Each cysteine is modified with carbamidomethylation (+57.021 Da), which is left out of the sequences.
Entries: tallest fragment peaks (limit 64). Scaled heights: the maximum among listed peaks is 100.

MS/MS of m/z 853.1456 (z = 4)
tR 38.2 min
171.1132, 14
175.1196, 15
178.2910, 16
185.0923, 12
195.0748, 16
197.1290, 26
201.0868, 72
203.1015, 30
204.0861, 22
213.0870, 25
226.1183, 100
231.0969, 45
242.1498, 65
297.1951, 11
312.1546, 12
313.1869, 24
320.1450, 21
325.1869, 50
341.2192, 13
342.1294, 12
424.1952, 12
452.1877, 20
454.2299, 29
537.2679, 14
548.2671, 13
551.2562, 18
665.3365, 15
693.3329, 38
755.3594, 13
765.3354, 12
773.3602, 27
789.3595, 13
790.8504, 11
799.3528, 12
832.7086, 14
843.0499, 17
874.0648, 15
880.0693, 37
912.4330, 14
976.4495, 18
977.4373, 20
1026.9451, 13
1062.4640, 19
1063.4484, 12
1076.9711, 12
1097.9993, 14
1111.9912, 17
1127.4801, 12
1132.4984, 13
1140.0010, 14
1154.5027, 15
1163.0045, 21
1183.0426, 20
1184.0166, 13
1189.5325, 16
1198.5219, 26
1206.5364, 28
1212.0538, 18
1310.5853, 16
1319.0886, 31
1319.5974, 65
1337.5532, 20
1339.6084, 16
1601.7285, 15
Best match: AAVAAGDHPADTEMKDEQKNDVAGSQPQVETEA - probable
Formula: C139H221N41O57S
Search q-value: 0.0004
Protein match: peptidylprolyl isomerase (FKBP4, A0A6J2CYV9)
Position in protein: 427-459
Precursor neutral mass: 3408.553 Da
Order taken from the database: A1-V3, A5-H8, A10-D11, T12-E13, K15-D16, E17-D21, G24-Q26, P27-Q28, V29-E30, T31-A33
Matched peaks:
* 320.1450 = y3
* 548.2671 = y5
* 773.3602 = y7
* 1310.5853 = y24^2+
* 874.0648 = y24^3+
* 242.1498 = b3
* 313.1869 = b4
* 693.3329 = b8
* 976.4495 = b11
* 1206.5364 = b13
* 1337.5532 = b14
* 790.8504 = b16^2+
* 1097.9993 = b21^2+
* 765.3354 = b22^3+
* 1183.0426 = b23^2+
* 1319.0886 = b26^2+
* 201.0868 = y2-H2O
* 755.3594 = y7-H2O
* 665.3365 = a8
* 325.1869 = internal PQV
* 454.2299 = internal PQVE
* 1319.5974 = b26^2+ isotope

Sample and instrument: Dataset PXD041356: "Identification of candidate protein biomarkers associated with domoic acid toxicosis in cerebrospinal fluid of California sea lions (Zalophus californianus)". The biological source of the sample is Zalophus californianus. Conditions of this sample: material: cerebrospinal fluid; setting: stranded animals in rehabilitation, collected post-mortem. The proteins had been digested by trypsin. Tandem mass spectra were obtained on Orbitrap Fusion Lumos.